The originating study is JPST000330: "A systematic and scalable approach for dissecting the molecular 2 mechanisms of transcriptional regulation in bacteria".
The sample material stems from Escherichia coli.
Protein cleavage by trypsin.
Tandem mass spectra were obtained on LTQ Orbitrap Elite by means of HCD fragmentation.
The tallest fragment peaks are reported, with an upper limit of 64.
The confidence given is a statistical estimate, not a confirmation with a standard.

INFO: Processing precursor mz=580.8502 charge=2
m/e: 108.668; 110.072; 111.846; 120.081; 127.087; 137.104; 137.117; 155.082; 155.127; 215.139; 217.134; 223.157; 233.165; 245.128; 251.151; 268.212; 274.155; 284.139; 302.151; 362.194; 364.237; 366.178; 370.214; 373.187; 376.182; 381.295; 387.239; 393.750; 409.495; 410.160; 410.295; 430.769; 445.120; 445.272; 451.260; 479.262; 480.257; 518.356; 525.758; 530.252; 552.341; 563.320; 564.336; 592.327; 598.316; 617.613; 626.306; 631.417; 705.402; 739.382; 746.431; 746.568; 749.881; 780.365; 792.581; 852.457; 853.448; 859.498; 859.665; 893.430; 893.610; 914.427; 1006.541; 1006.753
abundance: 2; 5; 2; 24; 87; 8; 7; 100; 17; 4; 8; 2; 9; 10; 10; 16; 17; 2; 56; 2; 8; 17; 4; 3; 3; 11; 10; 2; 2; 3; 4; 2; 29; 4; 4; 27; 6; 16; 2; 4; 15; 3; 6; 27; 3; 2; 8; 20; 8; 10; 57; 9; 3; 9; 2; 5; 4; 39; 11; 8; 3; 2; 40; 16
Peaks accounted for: y1 +K[Label:13C(6)15N(2)] = 155.127, y2 +L = 268.212, y3 +L = 381.295, y4 +H = 518.356, y9++ = 552.341, b2 +GP = 155.082, b3 +F = 302.151, y1-H2O = 137.117, b3-H2O = 284.139, a2 = 127.087, a3 = 274.155, internal PF-CO = 217.134, internal LH-CO = 223.157, internal PF = 245.128, internal LH = 251.151, internal LHL = 364.237, internal DLH = 366.178, internal FID = 376.182, internal IDLH = 479.262, H immonium = 110.072, F immonium = 120.081, internal IDLH M+1 = 480.257
Proposed sequence: GPFIDLHLLK[Label:13C(6)15N(2)], secure
Modifications: a heavy SILAC label on K10; Elemental formula: C50[13C]6H89N11[15N]2O13; Monoisotopic mass: 1159.6845 Da; Error: +1.2 ppm; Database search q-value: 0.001; Order not shown by the fragments: I4-L6